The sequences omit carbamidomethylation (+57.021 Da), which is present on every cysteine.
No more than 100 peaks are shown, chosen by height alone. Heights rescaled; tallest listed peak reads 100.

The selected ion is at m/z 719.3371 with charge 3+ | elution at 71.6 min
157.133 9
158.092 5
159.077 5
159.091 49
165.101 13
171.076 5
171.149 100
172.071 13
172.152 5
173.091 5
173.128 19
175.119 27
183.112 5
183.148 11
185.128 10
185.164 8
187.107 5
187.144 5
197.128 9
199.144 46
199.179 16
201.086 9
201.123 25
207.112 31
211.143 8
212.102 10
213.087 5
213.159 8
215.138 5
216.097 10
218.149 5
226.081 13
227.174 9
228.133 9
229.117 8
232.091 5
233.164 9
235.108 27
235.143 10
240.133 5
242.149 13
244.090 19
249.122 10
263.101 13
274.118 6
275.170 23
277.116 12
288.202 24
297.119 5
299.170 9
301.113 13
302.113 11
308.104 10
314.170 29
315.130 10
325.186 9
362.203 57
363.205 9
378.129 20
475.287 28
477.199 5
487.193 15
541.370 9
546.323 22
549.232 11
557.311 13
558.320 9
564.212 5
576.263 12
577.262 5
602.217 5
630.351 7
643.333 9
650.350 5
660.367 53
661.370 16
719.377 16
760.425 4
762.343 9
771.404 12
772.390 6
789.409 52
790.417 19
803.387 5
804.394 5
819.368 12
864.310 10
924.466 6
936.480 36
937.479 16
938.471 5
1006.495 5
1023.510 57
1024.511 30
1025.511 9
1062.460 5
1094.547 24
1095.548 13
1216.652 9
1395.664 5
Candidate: VVDFDWGNEASFENALSGAK [99%]
PTMs: none
Formula: C96H138N24O33
Mass error: +1.7 ppm
Backbone bonds with an ion: 15 of 19
Observed mass: 2154.989 Da
Specificity: one end was not made by the enzyme
Explained peaks: 157.133 -> int. AL-CO | 159.077 -> int. AS | 159.091 -> imm W | 171.149 -> a2 | 172.071 -> int. GN | 172.152 -> a2 isotope | 173.091 -> y4-NH3^2 | 185.128 -> int. AL | 199.144 -> b2 | 201.086 -> int. EA | 201.123 -> y2-NH3 | 207.112 -> int. SF-CO | 216.097 -> int. SGA | 218.149 -> y2 | 226.081 -> int. NE-H2O | 235.108 -> int. SF | 244.090 -> int. NE | 249.122 -> int. FE-CO | 263.101 -> int. DF | 274.118 -> int. DW-CO | 275.170 -> y3 | 277.116 -> int. FE | 297.119 -> int. NEA-H2O | 299.170 -> int. NAL | 301.113 -> int. GNE | 302.113 -> int. DW | 314.170 -> b3 | 315.130 -> int. NEA | 362.203 -> y4 | 363.205 -> y4 isotope | 378.129 -> int. DFD | 475.287 -> y5 | 477.199 -> int. VDFD | 487.193 -> int. WGNE | 546.323 -> y6 | 564.212 -> int. DFDW | 576.263 -> b5 | 577.262 -> b5 isotope | 660.367 -> y7 | 661.370 -> y7 isotope | 762.343 -> b6 | 771.404 -> y8-H2O | 789.409 -> y8 | 790.417 -> y8 isotope | 819.368 -> b7 | 936.480 -> y9 | 937.479 -> y9 isotope | 1023.510 -> y10 | 1024.511 -> y10 isotope | 1025.511 -> y10 2nd isotope | 1062.460 -> b9 | 1094.547 -> y11 | 1095.548 -> y11 isotope

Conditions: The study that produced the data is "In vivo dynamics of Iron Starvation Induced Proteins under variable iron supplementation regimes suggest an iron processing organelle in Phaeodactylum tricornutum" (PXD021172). The sample was taken from Phaeodactylum tricornutum. Experimental condition: material: cells. Peptides were produced with trypsin as the protease. MS/MS acquired on Q Exactive Plus.